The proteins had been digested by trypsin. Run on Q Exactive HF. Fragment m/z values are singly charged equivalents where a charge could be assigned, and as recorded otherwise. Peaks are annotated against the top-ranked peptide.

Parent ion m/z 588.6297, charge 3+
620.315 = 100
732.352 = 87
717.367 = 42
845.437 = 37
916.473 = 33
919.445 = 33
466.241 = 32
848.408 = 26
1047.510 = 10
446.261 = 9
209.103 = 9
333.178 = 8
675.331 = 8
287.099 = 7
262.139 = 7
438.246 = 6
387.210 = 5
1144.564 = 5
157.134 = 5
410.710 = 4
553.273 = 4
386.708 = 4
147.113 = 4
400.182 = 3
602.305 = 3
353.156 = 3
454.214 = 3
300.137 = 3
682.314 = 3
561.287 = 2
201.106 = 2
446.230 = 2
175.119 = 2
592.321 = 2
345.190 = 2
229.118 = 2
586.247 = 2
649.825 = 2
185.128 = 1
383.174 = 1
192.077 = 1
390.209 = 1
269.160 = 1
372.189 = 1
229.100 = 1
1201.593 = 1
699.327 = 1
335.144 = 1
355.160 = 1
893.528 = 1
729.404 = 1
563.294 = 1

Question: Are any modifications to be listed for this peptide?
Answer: No.

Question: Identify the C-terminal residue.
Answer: That is lysine (K).

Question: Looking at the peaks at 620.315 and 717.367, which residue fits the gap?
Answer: Observed difference: 97.052. Matching residue: proline (P). Residue mass: 97.053.

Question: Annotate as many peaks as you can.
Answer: 620.315 b7 | 732.352 y7 | 717.367 b8 | 845.437 y8 | 916.473 y9 | 919.445 b10 | 466.241 b5 | 848.408 b9 | 1047.510 y10 | 446.261 y4 | 209.103 b2 | 333.178 y3 | 675.331 y6 | 287.099 internal GND | 262.139 y2 | 438.246 a5 | 1144.564 y11 | 157.134 internal AL-CO | 147.113 y1 | 400.182 internal LGND | 602.305 b13(2+) | 353.156 b4 | 454.214 internal PGPMA | 300.137 internal PMA | 561.287 y5 | 201.106 internal PM-CO | 592.321 a7 | 229.118 internal DL | 649.825 y13(2+) | 185.128 internal AL | 383.174 internal PGPM | 229.100 internal PM | 1201.593 y12 | 335.144 b4-H2O | 563.294 b6

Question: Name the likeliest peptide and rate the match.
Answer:
  AHSGLPGPMALGNDLADK (prob. 99%)

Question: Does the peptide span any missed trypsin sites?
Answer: No missed cleavages.

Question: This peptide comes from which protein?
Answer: Putative gag-pol protein (gag-pol, A0A346I7J8), residues 732 to 749 (other genes whose proteins hold it: 8).

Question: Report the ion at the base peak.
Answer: mz=620.315; ion=b7; description=the first 7 residues (AHSGLPG), charge 1+